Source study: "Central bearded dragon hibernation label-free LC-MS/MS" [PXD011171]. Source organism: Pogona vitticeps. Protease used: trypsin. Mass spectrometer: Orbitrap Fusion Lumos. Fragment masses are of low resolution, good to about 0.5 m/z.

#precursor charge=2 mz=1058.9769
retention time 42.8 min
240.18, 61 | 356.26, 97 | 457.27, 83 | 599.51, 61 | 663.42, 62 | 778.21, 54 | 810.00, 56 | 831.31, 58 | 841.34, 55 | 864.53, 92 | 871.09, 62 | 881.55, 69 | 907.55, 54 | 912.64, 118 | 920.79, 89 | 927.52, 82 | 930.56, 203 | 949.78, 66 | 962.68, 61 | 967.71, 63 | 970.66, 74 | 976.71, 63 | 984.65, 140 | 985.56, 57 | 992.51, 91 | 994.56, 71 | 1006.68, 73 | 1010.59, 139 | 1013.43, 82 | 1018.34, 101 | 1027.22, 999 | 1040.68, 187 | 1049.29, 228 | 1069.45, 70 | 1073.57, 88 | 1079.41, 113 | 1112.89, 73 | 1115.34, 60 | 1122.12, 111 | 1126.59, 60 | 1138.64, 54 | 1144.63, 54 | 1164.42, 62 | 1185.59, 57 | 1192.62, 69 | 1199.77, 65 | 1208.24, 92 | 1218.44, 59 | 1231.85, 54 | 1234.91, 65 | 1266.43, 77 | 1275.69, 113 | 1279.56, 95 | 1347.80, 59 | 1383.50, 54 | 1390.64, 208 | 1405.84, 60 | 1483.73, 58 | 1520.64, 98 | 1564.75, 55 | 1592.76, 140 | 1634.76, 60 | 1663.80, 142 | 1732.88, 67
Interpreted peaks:
| m/z | ion |
|---|---|
| 841.34 | b8 |
| 1275.69 | b11 +RYD |
| 1390.64 | b12 +D |
| 1592.76 | b14 +MA |
| 1663.80 | b15 +A |
| 912.64 | b16++ +C(cam) |
| 356.26 | a4 |
| 1564.75 | a14 |
Match: AKLAEQAERYDDMAAC(cam)M(ox)K, probability 80% / AKLAEQAERYDDM(ox)AAC(cam)MK, probability 5%
Localization is not certain.
Species: Pogona vitticeps; Measured neutral mass: 2115.939 Da